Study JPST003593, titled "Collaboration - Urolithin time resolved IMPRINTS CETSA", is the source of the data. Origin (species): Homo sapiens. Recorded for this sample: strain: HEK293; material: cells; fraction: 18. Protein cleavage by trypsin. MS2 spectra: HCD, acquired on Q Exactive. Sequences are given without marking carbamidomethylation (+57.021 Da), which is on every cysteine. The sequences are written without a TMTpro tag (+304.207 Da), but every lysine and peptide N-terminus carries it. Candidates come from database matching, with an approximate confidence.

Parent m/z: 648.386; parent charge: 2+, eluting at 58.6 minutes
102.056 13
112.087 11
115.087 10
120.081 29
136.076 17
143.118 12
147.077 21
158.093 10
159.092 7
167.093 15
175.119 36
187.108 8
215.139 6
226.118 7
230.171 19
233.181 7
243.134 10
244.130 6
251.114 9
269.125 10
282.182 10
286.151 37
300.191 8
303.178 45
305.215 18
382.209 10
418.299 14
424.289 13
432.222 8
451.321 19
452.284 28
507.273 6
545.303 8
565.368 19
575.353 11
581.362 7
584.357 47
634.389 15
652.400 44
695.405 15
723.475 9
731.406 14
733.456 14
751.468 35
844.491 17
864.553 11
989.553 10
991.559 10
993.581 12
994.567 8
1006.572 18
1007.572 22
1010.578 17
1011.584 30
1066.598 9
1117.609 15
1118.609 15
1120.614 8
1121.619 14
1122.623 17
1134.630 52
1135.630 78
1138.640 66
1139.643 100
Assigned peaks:
147.077: y1
303.178: y2
432.222: y3
545.303: y4
731.406: y6
844.491: y7
452.284: b1
565.368: b2
652.400: b3
751.468: b4
864.553: b5
575.353: b7^2
286.151: y2-17
634.389: b3-18
733.456: b4-18
424.289: a1
723.475: a4
282.182: LSV-18 internal
300.191: LSV internal
102.056: imm. E
112.087: imm. R-17
120.081: imm. F
305.215: intact tag
Sequences that fit:
1. FLSVLERQ, 99%
Chemical formula: C53[13C]7H99N13[15N]2O16; Monoisotopic mass: 1294.7570 Da; Cleavages seen: 7 of 7; Protein match: Epoxide hydrolase 1 (EPHX1, P07099); Protein positions: 448-455; Species: Homo sapiens; Observed mass: 1294.757 Da; Order not fixed by the main ion series: none